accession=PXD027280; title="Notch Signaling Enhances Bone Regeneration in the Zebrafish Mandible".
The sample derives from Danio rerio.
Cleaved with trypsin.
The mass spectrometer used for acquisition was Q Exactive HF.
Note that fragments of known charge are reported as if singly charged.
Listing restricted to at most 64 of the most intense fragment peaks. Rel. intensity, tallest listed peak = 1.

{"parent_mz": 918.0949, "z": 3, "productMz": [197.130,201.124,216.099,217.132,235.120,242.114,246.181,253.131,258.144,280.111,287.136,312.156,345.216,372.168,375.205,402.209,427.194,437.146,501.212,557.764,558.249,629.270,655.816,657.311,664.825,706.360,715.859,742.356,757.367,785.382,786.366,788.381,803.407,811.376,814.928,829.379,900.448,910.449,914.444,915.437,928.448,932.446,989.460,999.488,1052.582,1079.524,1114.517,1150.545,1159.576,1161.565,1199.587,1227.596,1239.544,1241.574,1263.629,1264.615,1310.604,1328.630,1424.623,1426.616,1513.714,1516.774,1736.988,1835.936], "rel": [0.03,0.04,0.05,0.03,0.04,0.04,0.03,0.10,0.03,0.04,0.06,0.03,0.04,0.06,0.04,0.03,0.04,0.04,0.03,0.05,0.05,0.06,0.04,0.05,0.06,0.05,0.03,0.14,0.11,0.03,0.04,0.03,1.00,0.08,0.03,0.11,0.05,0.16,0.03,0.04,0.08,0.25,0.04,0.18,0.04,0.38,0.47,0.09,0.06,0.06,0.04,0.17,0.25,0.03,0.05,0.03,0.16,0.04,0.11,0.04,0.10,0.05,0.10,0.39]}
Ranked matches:
- AYHEQLSVADITNAC(+57.02)FEPANQM(+15.99)VK (fair, 65%)
- AYHEQLSVADITNAC(+57.02)FEPSNQMVK (speculative, 20%)
More than one sequence is compatible with the scan.
Measured neutral mass: 2751.263 Da
Matched peaks (first sequence):
201.124 → internal LS
216.099 → internal TN
246.181 → y2
258.144 → internal SVA
287.136 → internal TNA
372.168 → b3
375.205 → y3-18
402.209 → y7^2
437.146 → internal C(+57.02)FE
501.212 → b4
557.764 → b10^2
629.270 → b5
655.816 → b12-18^2
664.825 → b12^2
706.360 → y6
742.356 → b6
757.367 → b14^2
803.407 → y7
811.376 → b7-18
829.379 → b7
910.449 → b8-18
914.444 → y8-18
915.437 → y8-17
928.448 → b8
932.446 → y8
999.488 → b9
1079.524 → y9
1114.517 → b10
1227.596 → b11
1239.544 → y10
1310.604 → y11
1328.630 → b12
1424.623 → y12
1513.714 → b14